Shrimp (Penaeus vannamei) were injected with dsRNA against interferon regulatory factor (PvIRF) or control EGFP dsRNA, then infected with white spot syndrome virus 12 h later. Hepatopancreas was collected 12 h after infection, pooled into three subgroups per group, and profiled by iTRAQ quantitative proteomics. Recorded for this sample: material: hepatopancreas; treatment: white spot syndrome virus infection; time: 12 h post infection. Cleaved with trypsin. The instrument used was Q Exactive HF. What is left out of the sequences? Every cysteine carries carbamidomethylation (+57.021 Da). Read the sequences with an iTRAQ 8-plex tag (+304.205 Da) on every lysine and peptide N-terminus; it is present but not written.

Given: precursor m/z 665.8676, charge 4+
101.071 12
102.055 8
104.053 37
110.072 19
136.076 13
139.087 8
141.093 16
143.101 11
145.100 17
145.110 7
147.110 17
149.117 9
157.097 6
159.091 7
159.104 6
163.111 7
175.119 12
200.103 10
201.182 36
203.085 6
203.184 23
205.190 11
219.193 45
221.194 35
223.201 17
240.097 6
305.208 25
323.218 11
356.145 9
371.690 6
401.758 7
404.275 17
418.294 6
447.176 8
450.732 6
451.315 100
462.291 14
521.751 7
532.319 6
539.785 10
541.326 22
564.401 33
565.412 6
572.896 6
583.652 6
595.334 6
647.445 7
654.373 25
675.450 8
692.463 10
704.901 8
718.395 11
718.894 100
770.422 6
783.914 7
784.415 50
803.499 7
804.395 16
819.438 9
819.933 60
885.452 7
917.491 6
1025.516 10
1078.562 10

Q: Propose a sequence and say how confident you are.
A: KADASPEEMAMAQQLK
Match confidence: secure, 99%

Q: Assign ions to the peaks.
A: Q immonium = 101.071; E immonium = 102.055; M immonium = 104.053; int AQ = 200.103; int MA = 203.085; int PEE = 356.145; y1 = 451.315; b3++ = 462.291; b5-H2O++ = 532.319; b5++ = 541.326; y2 = 564.401; b7++ = 654.373; y3 = 692.463; b8++ = 718.894; b9++ = 784.415; b10++ = 819.933; b11++ = 885.452

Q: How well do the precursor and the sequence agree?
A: The deviation from the calculated m/z of 665.8683 is -1.1 ppm.

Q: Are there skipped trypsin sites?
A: 1, C-terminal to K1.

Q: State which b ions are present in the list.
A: b3, b5, b7, b8, b9, b10 and b11.